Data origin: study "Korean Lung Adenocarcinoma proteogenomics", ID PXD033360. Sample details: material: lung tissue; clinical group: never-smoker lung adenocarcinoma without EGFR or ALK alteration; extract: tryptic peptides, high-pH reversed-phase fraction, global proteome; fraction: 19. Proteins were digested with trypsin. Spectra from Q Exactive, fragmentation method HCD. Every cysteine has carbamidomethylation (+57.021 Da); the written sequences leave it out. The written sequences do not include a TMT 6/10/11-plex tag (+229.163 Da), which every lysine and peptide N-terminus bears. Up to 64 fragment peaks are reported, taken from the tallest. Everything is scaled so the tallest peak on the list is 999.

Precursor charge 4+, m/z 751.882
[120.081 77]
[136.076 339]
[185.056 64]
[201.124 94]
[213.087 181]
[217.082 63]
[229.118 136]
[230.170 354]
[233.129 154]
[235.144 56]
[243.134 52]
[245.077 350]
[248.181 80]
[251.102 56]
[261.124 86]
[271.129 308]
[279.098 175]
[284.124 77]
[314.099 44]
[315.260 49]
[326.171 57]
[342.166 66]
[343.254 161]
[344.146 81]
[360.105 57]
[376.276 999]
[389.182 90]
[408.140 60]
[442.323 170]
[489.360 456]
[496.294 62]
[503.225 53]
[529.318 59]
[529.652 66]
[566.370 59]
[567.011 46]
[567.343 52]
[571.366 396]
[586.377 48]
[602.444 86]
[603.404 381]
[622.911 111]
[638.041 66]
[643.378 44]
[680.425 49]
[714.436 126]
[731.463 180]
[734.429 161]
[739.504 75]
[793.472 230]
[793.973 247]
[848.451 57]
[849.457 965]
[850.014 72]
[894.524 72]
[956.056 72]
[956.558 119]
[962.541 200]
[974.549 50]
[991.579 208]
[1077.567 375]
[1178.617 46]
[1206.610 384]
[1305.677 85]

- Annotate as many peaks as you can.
  376.276 -> y1; 489.360 -> y2; 603.404 -> y3; 731.463 -> y4; 894.524 -> y5; 991.579 -> y6; 496.294 -> y6^2; 343.254 -> b1; 442.323 -> b2; 571.366 -> b3; 734.429 -> b4; 849.457 -> b5; 962.541 -> b6; 1077.567 -> b7; 1206.610 -> b8; 1305.677 -> b9; 586.377 -> y3-NH3; 714.436 -> y4-NH3; 974.549 -> y6-NH3; 315.260 -> a1; 1178.617 -> a8; 201.124 -> int(VE-CO); 217.082 -> int(DE-CO); 229.118 -> int(VE); 233.129 -> int(PY-CO); 245.077 -> int(DE); 251.102 -> int(YD-CO); 261.124 -> int(PY); 279.098 -> int(YD); 344.146 -> int(DID); 360.105 -> int(DED); 389.182 -> int(PYQ); 408.140 -> int(EYD); 503.225 -> int(PYQN); 136.076 -> imm. Y; 230.170 -> tag ion

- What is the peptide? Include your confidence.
  LVEYDIDEVVYDEDSPYQNIK [confident, 99%]

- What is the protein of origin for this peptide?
  Spermine synthase (SMS, P52788), residues 131 to 151.